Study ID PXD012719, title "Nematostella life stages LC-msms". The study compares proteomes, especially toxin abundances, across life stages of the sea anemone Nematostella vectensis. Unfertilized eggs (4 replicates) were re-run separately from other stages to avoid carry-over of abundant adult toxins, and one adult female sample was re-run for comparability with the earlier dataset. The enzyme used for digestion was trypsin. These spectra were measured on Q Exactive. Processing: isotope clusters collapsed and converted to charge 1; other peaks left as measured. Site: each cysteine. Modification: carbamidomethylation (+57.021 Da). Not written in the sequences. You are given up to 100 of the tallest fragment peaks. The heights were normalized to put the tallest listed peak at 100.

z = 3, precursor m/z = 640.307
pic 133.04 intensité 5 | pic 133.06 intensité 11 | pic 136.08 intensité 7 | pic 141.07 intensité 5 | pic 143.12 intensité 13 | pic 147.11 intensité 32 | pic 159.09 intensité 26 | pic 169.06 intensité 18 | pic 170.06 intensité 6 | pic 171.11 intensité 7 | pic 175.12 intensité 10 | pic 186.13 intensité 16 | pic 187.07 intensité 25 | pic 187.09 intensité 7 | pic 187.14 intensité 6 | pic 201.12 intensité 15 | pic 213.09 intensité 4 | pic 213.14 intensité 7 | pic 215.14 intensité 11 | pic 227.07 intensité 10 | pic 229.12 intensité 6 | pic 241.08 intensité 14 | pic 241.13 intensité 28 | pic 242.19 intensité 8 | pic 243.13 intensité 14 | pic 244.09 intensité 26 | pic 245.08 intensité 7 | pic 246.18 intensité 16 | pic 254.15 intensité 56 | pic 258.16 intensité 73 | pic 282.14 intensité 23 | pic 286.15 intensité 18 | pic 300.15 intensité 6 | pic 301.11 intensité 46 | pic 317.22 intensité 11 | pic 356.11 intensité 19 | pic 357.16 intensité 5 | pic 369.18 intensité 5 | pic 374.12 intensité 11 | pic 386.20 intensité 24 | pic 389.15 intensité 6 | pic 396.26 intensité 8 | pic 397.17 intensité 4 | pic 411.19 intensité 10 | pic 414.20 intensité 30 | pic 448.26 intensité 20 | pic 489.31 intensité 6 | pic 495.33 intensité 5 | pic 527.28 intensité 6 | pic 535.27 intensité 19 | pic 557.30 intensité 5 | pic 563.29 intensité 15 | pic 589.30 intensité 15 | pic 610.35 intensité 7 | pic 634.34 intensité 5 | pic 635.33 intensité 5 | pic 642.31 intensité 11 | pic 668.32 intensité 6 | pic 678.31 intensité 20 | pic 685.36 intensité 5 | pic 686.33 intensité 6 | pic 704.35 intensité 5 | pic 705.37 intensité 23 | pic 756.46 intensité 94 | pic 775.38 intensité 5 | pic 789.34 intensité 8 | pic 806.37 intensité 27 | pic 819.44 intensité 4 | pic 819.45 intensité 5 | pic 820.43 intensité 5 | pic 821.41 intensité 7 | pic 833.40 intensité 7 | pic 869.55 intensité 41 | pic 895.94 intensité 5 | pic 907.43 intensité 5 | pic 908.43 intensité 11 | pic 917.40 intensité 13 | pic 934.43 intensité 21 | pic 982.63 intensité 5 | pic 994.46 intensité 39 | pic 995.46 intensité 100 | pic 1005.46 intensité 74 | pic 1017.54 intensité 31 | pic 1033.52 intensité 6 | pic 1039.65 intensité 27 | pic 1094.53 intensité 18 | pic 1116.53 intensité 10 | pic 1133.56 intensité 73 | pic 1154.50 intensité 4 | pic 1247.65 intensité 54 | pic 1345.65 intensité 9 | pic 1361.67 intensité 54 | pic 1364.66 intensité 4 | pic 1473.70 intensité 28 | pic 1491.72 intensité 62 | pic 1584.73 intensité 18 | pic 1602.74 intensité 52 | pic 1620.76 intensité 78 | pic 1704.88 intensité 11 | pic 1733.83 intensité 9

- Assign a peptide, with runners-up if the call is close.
  EGIEEDLKAQQDDMAVK
Confidence in the match: confident

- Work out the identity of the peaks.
  147.11: y1 | 169.06: b2-H2O | 187.07: b2 | 246.18: y2 | 282.14: y5²⁺ | 300.15: b3 | 317.22: y3 | 356.11: int. EED-H2O | 374.12: int. EED | 411.19: b4-H2O | 448.26: y4 | 563.29: y5 | 678.31: y6 | 789.34: y7-NH3 | 806.37: y7 | 917.40: y8-NH3 | 934.43: y8 | 1005.46: y9 | 1116.53: y10-NH3 | 1133.56: y10 | 1361.67: y12 | 1473.70: y13-NH3 | 1602.74: y14-NH3